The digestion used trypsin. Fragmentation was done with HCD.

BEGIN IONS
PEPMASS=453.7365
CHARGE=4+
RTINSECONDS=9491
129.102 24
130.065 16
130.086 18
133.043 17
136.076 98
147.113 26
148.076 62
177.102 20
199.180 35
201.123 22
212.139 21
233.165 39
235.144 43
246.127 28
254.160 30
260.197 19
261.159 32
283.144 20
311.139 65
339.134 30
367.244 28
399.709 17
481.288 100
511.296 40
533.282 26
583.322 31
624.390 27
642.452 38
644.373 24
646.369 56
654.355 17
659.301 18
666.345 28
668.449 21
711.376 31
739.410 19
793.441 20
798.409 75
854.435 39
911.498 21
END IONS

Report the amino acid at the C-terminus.
K = lysine.

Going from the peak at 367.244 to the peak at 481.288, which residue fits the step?
Observed 114.044, residue mass 114.043, matched to asparagine (N).

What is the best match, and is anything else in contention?
RPLNFGC(+57.02)LDDIGHGIK
Est. probability: 99%
Also possible: -

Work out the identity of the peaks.
y1 (147.113), y2 (260.197), y5 (511.296), y7 (739.410), y8 (854.435), b2 (254.160), b3 (367.244), b4 (481.288), y1-H2O (129.102), y1-NH3 (130.086), imm C(cam) (133.043)

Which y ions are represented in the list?
y1, y2, y5, y7 and y8.

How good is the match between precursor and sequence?
The computed m/z is 453.7360; the error is therefore +1.1 ppm.

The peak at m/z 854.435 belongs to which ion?
The peak at m/z 854.435 belongs to y8, i.e. the last 8 residues (DDIGHGIK), charge 1+.